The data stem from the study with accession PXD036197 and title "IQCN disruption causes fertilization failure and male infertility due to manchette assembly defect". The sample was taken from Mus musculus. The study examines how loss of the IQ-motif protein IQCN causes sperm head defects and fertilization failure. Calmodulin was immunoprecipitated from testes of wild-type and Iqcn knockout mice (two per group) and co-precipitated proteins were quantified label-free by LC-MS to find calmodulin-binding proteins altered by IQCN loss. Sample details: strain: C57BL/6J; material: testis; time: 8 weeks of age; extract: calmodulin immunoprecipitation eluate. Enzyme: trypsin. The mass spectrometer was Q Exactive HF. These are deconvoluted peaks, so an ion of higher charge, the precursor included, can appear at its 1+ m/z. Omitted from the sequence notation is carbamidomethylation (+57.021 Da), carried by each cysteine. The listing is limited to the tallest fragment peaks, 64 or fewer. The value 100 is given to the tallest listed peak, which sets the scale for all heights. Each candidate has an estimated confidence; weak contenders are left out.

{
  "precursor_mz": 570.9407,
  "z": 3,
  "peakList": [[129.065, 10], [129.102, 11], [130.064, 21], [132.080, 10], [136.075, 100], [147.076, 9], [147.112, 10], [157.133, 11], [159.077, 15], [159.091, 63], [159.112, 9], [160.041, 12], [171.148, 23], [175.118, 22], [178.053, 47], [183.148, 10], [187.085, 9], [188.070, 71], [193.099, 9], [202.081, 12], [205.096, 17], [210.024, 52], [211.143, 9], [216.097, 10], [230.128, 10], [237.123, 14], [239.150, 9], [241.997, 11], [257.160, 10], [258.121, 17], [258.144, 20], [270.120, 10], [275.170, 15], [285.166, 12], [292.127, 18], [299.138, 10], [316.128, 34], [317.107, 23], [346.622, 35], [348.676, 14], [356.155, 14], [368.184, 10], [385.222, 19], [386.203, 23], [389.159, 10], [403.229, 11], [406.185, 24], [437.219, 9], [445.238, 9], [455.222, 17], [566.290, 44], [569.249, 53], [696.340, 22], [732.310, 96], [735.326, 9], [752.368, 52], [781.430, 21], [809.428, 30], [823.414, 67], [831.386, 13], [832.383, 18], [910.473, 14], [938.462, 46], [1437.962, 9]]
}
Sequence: ASQSVSNDVAWYQQK
Confidence: confident, 99%
Mods: none; Elemental formula: C74H111N21O26; Mass error: -0.4 ppm; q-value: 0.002; Order taken from the database: A1-S2, Q3-V9
Fragment assignments:
mz,ion
129.10,y1-H2O
136.08,imm. Y
147.11,y1
159.08,b2
159.09,imm. W
257.16,y2-H2O
258.14,y2-NH3
275.17,y2
317.11,int. SND
356.16,b4-H2O
386.20,y3-NH3
403.23,y3
455.22,b5-H2O
566.29,y4
752.37,y5
823.41,y6